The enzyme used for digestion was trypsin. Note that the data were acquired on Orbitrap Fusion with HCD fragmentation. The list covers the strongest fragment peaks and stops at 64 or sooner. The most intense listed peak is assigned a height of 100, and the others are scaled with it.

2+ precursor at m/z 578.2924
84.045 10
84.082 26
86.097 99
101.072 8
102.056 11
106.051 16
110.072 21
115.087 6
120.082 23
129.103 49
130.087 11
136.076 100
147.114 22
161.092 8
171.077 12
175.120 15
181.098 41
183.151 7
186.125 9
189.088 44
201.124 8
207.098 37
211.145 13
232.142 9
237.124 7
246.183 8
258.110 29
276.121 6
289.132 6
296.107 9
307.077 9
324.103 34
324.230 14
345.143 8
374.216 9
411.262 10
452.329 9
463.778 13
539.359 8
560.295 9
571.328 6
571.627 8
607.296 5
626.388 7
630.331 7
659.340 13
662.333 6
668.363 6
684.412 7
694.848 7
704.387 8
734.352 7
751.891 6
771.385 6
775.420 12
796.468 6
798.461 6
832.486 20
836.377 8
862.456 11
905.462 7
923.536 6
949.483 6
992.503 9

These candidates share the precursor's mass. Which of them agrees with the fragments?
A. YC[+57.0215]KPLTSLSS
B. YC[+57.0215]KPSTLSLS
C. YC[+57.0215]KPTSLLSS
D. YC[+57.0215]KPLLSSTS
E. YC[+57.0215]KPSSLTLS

D; YC[+57.0215]KPLLSSTS.

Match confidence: almost certain
Fragment assignments: Imm-K-NH3 (84.08), Imm-L/I (86.10), y1 (106.05), Imm-Y (136.08), internal PL-CO (183.15), y2-H2O (189.09), internal LS (201.12), y2 (207.10), internal PL (211.15), y3-H2O (276.12), internal C[+57.0215]K (289.13), a2 (296.11), b2 (324.10), internal PLL (324.23), internal PLLS (411.26), b5 (662.33), y7 (704.39), b6 (775.42), y8 (832.49), b7 (862.46), b8 (949.48), y9 (992.50)